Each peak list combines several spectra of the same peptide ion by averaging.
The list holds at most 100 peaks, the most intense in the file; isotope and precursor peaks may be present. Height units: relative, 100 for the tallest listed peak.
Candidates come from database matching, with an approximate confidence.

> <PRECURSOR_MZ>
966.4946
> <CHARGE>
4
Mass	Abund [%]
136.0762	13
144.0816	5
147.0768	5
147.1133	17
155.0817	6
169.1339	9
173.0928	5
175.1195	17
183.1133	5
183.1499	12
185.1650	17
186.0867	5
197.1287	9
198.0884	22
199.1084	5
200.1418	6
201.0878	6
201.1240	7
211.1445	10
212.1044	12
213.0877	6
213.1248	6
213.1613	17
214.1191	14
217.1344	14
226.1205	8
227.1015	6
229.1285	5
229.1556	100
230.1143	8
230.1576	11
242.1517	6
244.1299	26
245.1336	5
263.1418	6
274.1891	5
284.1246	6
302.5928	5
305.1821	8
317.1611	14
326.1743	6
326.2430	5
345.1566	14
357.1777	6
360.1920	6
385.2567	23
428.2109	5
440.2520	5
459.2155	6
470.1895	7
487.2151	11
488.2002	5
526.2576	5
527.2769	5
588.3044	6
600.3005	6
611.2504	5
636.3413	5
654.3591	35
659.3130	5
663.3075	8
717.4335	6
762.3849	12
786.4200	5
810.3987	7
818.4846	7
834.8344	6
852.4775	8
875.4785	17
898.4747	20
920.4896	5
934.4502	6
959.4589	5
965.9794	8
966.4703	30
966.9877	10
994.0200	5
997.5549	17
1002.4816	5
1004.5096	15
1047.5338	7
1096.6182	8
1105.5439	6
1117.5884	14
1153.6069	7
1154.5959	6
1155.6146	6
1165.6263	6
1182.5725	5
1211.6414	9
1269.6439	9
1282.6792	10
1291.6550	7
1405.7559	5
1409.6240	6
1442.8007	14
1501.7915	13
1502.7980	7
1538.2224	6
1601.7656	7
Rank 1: SGDNIILN[+0.9840]MPNNVTFDSSSATLKPAGANTLTGVAMVLK
Certainty: 40%
Close rivals: SGDNIILNMPNN[+0.9840]VTFDSSSATLKPAGANTLTGVAMVLK [5%]; SGDNIILNMPN[+0.9840]NVTFDSSSATLKPAGANTLTGVAMVLK [5%]; none of these [50%]
Peak annotations under the best match:
- y1, 147.1133
- y7, 717.4335
- y8, 818.4846
- y15, 1442.8007
- y27+++, 898.4747
- b5, 487.2151
- b6, 600.3005
- b9, 959.4589
- b5-NH3, 470.1895
- b8-H2O, 810.3987
- a5, 459.2155

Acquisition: Taxonomy: Escherichia coli. Fragmentation type: HCD.